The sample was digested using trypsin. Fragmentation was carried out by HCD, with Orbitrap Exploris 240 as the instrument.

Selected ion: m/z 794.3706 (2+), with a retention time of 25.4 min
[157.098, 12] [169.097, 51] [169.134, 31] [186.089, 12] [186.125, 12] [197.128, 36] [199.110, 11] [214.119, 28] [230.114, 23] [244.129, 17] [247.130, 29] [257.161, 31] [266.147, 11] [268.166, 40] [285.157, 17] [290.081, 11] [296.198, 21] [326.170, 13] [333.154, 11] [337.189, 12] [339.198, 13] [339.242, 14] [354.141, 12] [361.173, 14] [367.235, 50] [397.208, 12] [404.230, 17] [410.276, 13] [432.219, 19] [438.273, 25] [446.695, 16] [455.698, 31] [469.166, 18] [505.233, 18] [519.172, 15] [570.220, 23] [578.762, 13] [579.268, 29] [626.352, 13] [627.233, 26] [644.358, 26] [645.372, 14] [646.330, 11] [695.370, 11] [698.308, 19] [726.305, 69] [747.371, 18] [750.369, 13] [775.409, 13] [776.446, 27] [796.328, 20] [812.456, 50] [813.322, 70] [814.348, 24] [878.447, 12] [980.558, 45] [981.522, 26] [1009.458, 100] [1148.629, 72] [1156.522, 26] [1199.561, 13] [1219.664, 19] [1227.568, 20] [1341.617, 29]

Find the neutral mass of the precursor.
1586.727 Da. Working: subtract the proton mass 1.00728 from the m/z, then multiply by 2.

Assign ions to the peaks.
247.130 (y2 +VE), 361.173 (y4 +GG), 579.268 (y6 +FA), 775.409 (y8 +PV), 354.141 (b3 +SEH), 469.166 (b4 +D), 570.220 (b5 +T), 627.233 (b6 +G), 726.305 (b7 +V), 813.322 (b8 +S), 455.698 (b9++ +P), 1009.458 (b10 +V), 505.233 (b10++), 1156.522 (b11 +F), 578.762 (b11++), 1227.568 (b12 +A), 1341.617 (b14 +GG), 446.695 (b9-H2O++), 698.308 (a7), 1199.561 (a12), 214.119 (GGV internal), 244.129 (GVS internal), 285.157 (AGGV internal), 333.154 (FAGG internal)

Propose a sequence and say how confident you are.
SEHDTGVSPVFAGGVE [0.99]